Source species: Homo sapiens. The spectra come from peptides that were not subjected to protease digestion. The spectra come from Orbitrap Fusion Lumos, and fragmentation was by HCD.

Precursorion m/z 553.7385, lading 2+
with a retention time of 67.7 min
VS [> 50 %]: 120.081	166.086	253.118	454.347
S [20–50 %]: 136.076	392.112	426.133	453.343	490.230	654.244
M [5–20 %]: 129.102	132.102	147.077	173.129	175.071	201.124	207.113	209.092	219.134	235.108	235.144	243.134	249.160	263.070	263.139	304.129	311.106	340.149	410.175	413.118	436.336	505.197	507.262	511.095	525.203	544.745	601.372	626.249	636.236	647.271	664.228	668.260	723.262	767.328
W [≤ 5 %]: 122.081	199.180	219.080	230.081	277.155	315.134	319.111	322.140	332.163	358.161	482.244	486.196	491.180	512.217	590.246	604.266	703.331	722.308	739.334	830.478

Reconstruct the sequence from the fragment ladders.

Converting the precursor at m/z 553.7385 (2+) to neutral mass gives 1105.462 Da.

y series, read from the C-terminus, starting from water plus a proton (19.018):
y1 166.086: +147.068 = F
y2 253.118: +87.032 = S
y3 340.149: +87.031 = S
The whole peptide (MH+) lies 766.32 above the last y ion, matching an unread stretch

Series: b; read from: N-terminus; start: a proton (1.007):
b2 263.139: +262.132 = a gap that fits V + Y (order open)
b3 410.175: +147.036 = M(+15.99)
b4 525.203: +115.028 = D
b5 654.244: +129.041 = E
b6 767.328: +113.084 = L/I
Step from the last b ion to MH+ less water: 321.13 = an unread stretch

Reading, N- to C-terminus: [262.132]M(ox)DELSSF (unresolved stretches are given as masses). I and L are not distinguished.

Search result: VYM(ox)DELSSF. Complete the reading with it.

- VY: calculated 262.132, observed 262.132
Peptide mass: 1105.464 Da (calculated).

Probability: 99%
Ion assignments: 120.081 -> immonium F, 136.076 -> immonium Y, 147.077 -> int SS-CO, 166.086 -> y1+, 173.129 -> int LS-CO, 175.071 -> int SS, 201.124 -> int LS, 235.108 -> y2-H2O+, 235.144 -> a2+, 243.134 -> int EL, 253.118 -> y2+, 263.070 -> int M(ox)D, 263.139 -> b2+, 311.106 -> int YM(ox), 322.140 -> y3-H2O+, 340.149 -> y3+, 358.161 -> int DEL, 392.112 -> int M(ox)DE, 410.175 -> b3+, 426.133 -> int YM(ox)D, 505.197 -> int M(ox)DEL, 525.203 -> b4+, 590.246 -> b5-CH4SO+, 626.249 -> a5+, 636.236 -> b5-H2O+, 654.244 -> b5+, 703.331 -> b6-CH4SO+, 739.334 -> a6+, 767.328 -> b6+